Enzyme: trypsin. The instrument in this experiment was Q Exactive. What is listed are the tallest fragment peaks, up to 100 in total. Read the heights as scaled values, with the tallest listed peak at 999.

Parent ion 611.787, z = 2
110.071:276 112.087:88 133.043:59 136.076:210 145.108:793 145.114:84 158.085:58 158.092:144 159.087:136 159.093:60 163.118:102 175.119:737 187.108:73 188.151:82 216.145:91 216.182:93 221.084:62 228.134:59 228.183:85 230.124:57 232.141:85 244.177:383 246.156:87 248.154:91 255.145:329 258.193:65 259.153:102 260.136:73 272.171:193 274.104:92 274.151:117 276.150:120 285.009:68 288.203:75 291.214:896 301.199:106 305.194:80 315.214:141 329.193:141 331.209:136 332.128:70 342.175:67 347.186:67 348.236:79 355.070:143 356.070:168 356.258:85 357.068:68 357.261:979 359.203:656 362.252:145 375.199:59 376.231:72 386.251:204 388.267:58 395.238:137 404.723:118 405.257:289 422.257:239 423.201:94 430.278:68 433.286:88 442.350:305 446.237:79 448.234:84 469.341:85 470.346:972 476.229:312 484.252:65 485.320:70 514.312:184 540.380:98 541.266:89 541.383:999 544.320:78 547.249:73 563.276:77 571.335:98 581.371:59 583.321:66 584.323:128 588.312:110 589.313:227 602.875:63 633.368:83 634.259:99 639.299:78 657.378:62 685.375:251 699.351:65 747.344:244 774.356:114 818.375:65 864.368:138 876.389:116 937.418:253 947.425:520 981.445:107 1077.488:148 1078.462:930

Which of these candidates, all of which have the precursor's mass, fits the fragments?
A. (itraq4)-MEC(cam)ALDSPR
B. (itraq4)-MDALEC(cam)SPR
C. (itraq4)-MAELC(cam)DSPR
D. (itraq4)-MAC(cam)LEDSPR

The peptide is (itraq4)-MAELC(cam)DSPR (C). Ion matches (b and y): 7 for A, 6 for B, 12 for C and 8 for D.

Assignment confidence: 99%
Assignments: 145.11 = cleaved tag, 175.12 = y1, 359.20 = y3, 947.43 = y8, 255.15 = y2-NH3, 476.23 = b3, 747.34 = y6, 589.31 = b4, 272.17 = y2, 158.09 = y1-NH3, 864.37 = b6, 276.15 = b1, 876.39 = y7, 634.26 = y5, 248.15 = a1, 112.09 = imm(R-NH3), 448.23 = a3, 342.18 = y3-NH3, 347.19 = b2, 133.04 = imm(C(cam))